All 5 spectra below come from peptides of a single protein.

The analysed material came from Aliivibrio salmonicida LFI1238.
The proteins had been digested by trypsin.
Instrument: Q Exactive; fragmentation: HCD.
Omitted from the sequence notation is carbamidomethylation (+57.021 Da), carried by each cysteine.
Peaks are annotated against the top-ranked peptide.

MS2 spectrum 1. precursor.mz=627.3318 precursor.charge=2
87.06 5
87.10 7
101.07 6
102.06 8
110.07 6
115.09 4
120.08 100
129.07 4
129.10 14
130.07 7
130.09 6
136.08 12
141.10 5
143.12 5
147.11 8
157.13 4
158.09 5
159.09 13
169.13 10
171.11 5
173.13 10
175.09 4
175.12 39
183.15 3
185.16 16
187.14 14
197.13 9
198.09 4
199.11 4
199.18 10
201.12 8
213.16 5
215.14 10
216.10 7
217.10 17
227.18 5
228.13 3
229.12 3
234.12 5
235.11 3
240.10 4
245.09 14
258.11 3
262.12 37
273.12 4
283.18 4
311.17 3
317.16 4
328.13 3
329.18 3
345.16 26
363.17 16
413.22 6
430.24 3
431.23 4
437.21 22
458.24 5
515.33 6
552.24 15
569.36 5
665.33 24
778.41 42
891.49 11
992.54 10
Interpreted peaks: 87.06: imm(N), 120.08: imm(F), 158.09: y1-NH3, 175.12: y1, 187.14: int TI-CO, 197.13: int TI-H2O, 198.09: int NT-H2O, 199.18: int IL-CO, 201.12: int LD-CO, 215.14: int TI, 216.10: int NT, 227.18: int IL, 229.12: int LD, 234.12: a2, 245.09: b2-NH3, 262.12: b2, 273.12: y2-NH3, 311.17: int NTI-H2O, 329.18: int NTI, 345.16: b3-H2O, 363.17: b3, 437.21: y3, 458.24: b4-H2O, 552.24: y4, 665.33: y5, 778.41: y6, 891.49: y7, 992.54: y8
Best hit: FNTILLDFDR (confidence 0.99)

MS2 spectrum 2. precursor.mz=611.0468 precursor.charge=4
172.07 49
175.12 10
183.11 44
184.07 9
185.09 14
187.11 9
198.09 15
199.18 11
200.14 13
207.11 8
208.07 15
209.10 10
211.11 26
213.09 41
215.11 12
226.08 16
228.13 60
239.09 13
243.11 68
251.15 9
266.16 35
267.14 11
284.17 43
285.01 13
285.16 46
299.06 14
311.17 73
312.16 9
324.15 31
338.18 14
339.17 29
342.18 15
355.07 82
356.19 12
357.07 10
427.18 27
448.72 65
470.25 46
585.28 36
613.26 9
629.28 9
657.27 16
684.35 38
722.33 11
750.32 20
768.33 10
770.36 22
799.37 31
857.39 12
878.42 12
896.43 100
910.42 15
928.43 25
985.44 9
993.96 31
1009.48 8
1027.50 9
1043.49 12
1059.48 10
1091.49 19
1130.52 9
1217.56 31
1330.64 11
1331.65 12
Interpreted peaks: 172.07: int NG, 185.09: int PD-CO, 200.14: a2, 209.10: int AH, 211.11: b2-NH3, 213.09: int PD, 228.13: b2, 243.11: int NGA, 251.15: int HL, 266.16: y2-H2O, 267.14: b3-H2O, 284.17: y2, 285.16: b3, 312.16: int PDV, 324.15: int WH, 338.18: b4-H2O, 339.17: b4-NH3, 342.18: int NGAV, 356.19: b4, 427.18: int PDVD, 448.72: y7^2+, 470.25: y3, 585.28: y4, 613.26: int PDVDW, 684.35: y5, 750.32: int PDVDWH, 799.37: y6, 878.42: y7-H2O, 896.43: y7, 985.44: y17-NH3^2+, 993.96: y17^2+, 1043.49: y18^2+, 1059.48: y8, 1130.52: y9, 1217.56: y10, 1330.64: y11, 1331.65: y11 M+1
Best hit: INGAVGNYNAHLSAYPDVDWHK (confidence 0.99)

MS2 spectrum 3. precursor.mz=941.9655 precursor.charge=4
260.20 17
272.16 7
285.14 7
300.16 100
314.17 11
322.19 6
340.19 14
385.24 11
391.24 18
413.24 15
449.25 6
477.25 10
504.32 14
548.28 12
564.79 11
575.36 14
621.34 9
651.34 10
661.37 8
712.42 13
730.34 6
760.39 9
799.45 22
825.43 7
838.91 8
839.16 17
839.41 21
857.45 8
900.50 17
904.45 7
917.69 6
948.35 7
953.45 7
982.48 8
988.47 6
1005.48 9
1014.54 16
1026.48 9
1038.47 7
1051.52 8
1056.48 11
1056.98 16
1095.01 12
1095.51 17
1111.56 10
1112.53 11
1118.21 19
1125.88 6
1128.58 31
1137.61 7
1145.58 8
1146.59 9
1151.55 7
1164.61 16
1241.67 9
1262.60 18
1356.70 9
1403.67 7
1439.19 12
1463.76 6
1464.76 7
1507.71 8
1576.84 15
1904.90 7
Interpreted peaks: 260.20: y2, 272.16: a3, 285.14: int HF, 300.16: b3, 314.17: int AEL, 322.19: int LHA, 340.19: int ELP, 385.24: a4, 391.24: y3, 413.24: b4, 477.25: int PELH, 504.32: y4, 548.28: int PELHA, 564.79: y10^2+, 575.36: y5, 621.34: y11^2+, 661.37: int PELHAI, 712.42: y6, 730.34: y19^3+, 799.45: y7, 857.45: b15^2+, 900.50: y8, 1014.54: y9, 1026.48: y18^2+, 1095.01: y19^2+, 1095.51: y19^2+ M+1, 1111.56: y10-NH3, 1118.21: y29^3+, 1128.58: y10, 1151.55: y20^2+, 1241.67: y11, 1262.60: b22^2+, 1356.70: y12, 1463.76: b13, 1464.76: b13 M+1, 1576.84: b14, 1904.90: y17
Best hit: VAELPELHAINEFIHFACTSEDINNTSHALMLK (confidence 0.99)

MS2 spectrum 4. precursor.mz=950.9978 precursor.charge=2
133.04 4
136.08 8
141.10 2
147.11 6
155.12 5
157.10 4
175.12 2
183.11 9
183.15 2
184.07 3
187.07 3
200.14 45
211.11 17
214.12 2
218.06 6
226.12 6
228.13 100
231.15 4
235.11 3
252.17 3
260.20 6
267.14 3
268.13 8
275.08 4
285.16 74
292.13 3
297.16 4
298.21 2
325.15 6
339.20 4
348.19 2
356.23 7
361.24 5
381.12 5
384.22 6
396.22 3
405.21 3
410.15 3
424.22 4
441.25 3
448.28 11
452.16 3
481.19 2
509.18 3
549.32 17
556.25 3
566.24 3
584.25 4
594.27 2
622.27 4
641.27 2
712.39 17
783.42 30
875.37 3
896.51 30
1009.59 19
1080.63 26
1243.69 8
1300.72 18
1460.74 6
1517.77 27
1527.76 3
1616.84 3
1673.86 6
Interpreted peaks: 133.04: imm(C(cam)), 136.08: imm(Y), 147.11: y1, 157.10: int GV, 200.14: a2, 211.11: b2-NH3, 214.12: int GVG, 218.06: int GC, 228.13: b2, 235.11: int YA, 260.20: y2, 267.14: b3-H2O, 268.13: b3-NH3, 275.08: int GCG, 285.16: b3, 292.13: int GYA, 298.21: int AII, 348.19: int YAI, 356.23: a4, 361.24: y3, 381.12: int CGY, 384.22: b4, 405.21: int GYAI, 424.22: b5-NH3, 441.25: b5, 448.28: y4, 452.16: int CGYA, 549.32: y5, 584.25: b6-NH3, 641.27: b7-NH3, 712.39: y6, 783.42: y7, 875.37: b9-NH3, 896.51: y8, 1009.59: y9, 1080.63: y10, 1243.69: y11, 1300.72: y12, 1460.74: y13, 1517.77: y14, 1616.84: y15, 1673.86: y16
Best hit: NLGVGCGYAIIAYTSTLK (confidence 0.99)

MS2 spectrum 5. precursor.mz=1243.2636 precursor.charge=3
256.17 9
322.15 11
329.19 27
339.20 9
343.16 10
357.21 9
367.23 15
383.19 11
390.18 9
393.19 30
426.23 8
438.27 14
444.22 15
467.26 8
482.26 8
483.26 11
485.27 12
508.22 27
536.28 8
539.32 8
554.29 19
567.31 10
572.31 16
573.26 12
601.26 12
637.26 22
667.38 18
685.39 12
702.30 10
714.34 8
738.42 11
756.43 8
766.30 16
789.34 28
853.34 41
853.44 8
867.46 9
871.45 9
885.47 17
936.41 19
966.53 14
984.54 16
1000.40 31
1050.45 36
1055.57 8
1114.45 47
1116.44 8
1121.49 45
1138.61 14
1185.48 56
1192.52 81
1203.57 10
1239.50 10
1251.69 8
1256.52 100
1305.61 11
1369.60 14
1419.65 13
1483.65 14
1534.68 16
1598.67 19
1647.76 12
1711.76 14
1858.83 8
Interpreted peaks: 256.17: b3, 322.15: y2, 329.19: y3-CH4SO, 339.20: b4-H2O, 343.16: int LDN, 357.21: b4, 390.18: int NQF, 393.19: y3, 444.22: y4-CH4SO, 467.26: b5-H2O, 485.27: b5, 508.22: y4, 554.29: b6-H2O, 572.31: b6, 573.26: y5-CH4SO, 637.26: y5, 667.38: b7-H2O, 685.39: b7, 702.30: y6-CH4SO, 738.42: b8-H2O, 756.43: b8, 766.30: y6, 789.34: y7-CH4SO, 853.34: y7, 867.46: b9-H2O, 885.47: b9, 936.41: y8-CH4SO, 966.53: b10-H2O, 984.54: b10, 1000.40: y8, 1050.45: y9-CH4SO, 1055.57: b11, 1114.45: y9, 1121.49: y10-CH4SO, 1138.61: b12-H2O, 1185.48: y10, 1192.52: y11-CH4SO, 1239.50: y11-NH3, 1251.69: b13-H2O, 1256.52: y11, 1305.61: y12-CH4SO, 1369.60: y12, 1419.65: y13-CH4SO, 1483.65: y13, 1534.68: y14-CH4SO, 1598.67: y14, 1647.76: y15-CH4SO, 1711.76: y15, 1858.83: y16
Best hit: LAATQSIAEVATLSAEANQFLDNIAANFSEEDAM[Oxidation]R (confidence 0.99)

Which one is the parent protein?
Adenylosuccinate lyase (purB, B6EIL0).

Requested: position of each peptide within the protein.
LAATQSIAEVATLSAEANQFLDNIAANFSEEDAMR (47-81), VAELPELHAINEFIHFACTSEDINNTSHALMLK (104-136), INGAVGNYNAHLSAYPDVDWHK (207-228), FNTILLDFDR (265-274), NLGVGCGYAIIAYTSTLK (346-363).

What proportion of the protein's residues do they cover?
118 of its 456 residues (26%).